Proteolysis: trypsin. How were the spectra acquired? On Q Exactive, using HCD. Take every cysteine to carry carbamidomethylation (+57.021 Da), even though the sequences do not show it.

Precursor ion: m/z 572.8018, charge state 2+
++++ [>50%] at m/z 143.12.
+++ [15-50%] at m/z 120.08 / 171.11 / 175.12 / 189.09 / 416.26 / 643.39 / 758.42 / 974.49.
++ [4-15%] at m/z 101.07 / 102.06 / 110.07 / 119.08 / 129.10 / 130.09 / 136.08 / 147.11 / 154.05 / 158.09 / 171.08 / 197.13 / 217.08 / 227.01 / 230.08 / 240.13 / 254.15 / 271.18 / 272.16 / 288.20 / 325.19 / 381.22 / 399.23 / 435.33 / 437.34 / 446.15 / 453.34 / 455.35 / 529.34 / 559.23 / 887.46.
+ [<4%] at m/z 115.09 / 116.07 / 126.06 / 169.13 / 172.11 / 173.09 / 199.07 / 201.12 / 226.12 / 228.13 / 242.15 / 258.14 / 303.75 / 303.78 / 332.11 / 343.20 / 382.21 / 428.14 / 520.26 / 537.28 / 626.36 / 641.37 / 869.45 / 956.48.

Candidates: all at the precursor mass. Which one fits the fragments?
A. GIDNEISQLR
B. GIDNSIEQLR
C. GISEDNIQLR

C; GISEDNIQLR. Compare the matched b and y ions: 5 for A, 5 for B and 10 for C.

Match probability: 0.99
Labelled peaks: 143.12 is a2 | 175.12 is y1 | 974.49 is y8 | 643.39 is y5 | 758.42 is y6 | 171.11 is b2 | 416.26 is y3 | 189.09 is SE-28 internal | 217.08 is SE internal | 529.34 is y4 | 288.20 is y2 | 887.46 is y7 | 158.09 is y1-17 | 399.23 is y3-17 | 230.08 is DN internal | 446.15 is SEDN internal | 102.06 is E immonium | 101.07 is Q immonium | 271.18 is y2-17 | 240.13 is b3-18 | 332.11 is SED internal | 626.36 is y5-17 | 869.45 is y7-18 | 199.07 is SE-18 internal | 258.14 is b3 | 201.12 is IS internal | 242.15 is IQ internal | 228.13 is NI internal | 956.48 is y8-18